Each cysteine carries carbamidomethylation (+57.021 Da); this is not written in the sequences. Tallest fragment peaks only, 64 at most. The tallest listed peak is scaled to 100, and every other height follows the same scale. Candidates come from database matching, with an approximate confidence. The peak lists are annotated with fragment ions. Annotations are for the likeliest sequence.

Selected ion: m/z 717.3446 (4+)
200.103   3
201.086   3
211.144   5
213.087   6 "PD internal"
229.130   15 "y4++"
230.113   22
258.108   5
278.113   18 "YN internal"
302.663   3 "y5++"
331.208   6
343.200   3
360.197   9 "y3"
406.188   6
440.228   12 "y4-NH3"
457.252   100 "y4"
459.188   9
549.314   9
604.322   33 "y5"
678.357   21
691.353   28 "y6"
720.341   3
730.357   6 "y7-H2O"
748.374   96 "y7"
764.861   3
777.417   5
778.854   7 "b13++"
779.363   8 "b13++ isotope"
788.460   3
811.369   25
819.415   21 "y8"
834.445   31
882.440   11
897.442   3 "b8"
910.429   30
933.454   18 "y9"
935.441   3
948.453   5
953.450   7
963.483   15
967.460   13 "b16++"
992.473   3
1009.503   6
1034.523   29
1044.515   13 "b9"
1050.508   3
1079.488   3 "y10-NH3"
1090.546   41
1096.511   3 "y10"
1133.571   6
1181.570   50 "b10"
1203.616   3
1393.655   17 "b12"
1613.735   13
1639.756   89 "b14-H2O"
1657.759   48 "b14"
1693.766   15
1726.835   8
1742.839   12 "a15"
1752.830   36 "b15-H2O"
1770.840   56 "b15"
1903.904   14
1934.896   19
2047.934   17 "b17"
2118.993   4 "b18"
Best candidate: PSREELANFHPDYTIYNAGSFPANR 95%
PTMs: none | Theoretical neutral mass: 2865.3471 Da | Mass error: +0.8 ppm | Share of listed intensity explained: 65%

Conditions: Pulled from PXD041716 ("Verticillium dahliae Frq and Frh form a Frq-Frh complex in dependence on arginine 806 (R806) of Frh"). Species sampled: Verticillium dahliae JR2. Sample details: strain: JR2; material: mycelium; medium: simulated xylem medium; time: 2 days; extract: GFP pull-down eluate. Digested with trypsin. MS used: Q Exactive HF. Fragments with a clear isotope pattern were recalculated as singly charged ions.